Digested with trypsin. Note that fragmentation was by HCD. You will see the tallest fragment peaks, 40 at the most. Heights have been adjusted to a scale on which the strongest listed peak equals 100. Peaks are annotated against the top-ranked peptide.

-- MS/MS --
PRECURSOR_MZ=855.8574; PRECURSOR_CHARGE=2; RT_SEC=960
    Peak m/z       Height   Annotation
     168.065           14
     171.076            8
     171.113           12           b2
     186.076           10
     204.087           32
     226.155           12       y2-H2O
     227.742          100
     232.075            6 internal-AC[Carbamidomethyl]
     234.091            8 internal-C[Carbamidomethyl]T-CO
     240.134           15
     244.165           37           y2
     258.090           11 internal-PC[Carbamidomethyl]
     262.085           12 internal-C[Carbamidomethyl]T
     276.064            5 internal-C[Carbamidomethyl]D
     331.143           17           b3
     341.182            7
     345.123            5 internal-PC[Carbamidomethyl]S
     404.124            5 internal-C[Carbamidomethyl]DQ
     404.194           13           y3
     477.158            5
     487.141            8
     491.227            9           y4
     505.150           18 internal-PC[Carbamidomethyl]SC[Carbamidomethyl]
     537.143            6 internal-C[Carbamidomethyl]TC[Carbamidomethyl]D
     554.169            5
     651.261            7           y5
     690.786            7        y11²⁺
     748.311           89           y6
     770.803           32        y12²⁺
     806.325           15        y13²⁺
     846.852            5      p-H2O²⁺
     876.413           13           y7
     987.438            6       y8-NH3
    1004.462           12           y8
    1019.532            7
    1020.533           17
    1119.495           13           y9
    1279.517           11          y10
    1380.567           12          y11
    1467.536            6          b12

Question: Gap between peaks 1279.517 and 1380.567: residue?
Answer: The two peaks differ by 101.050; this matches threonine (T), residue mass 101.048.

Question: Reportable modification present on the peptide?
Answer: Yes, list carbamidomethylation on C3, carbamidomethylation on C5, carbamidomethylation on C10 and carbamidomethylation on C12.

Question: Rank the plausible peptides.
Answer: VAC[Carbamidomethyl]TC[Carbamidomethyl]DQKPC[Carbamidomethyl]SC[Carbamidomethyl]PK
Confidence in the match: 99%
Runners-up: none